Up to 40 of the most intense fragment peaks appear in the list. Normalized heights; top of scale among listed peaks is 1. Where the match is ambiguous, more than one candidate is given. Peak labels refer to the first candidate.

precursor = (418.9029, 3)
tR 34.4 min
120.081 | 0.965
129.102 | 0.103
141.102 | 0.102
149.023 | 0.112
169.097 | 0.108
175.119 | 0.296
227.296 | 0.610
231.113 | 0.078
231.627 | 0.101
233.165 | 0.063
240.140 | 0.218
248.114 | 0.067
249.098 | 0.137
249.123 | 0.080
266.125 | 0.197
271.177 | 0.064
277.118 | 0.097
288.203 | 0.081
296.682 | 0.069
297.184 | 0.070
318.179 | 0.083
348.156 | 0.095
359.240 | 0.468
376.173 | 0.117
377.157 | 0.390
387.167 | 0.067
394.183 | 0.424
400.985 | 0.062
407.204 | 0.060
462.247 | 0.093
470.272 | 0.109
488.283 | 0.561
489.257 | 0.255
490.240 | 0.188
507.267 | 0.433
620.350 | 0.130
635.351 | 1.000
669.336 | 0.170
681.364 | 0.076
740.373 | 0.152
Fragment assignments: y1 = 175.119, y2 = 288.203, y3 = 359.240, y4 = 488.283, y5 = 635.351, y5++ = 318.179, b2 = 266.125, b3 = 394.183, b4 = 507.267, b5 = 620.350, y2-NH3 = 271.177, y4-H2O = 470.272, b2-H2O = 248.114, b2-NH3 = 249.098, b3-H2O = 376.173, b3-NH3 = 377.157, b4-H2O = 489.257, b4-NH3 = 490.240, internal-FE-CO = 249.123, internal-FE = 277.118, internal-FEA = 348.156, immonium F = 120.081
Possible identities:
1. QHQIIFEAIR, very strong, 99%
Elemental formula: C57H91N17O15 | Precursor error: -0.9 ppm | Matched intensity: 73% | Cleavages seen: 8 of 9 | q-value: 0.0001 | Protein: MAM domain-containing protein 2 (MAMDC2, Q7Z304) | Location: 635-644 | Taxon: Homo sapiens | Neutral mass: 1253.687 Da | Order taken from the database: Q1-H2

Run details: Sample: Homo sapiens. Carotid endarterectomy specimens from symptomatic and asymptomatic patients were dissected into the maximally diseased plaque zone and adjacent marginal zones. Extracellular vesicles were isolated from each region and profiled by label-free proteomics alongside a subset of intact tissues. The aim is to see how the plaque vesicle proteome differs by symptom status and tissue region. The proteins were cleaved with trypsin. Precursors were fragmented using HCD; instrument: Orbitrap Exploris 480.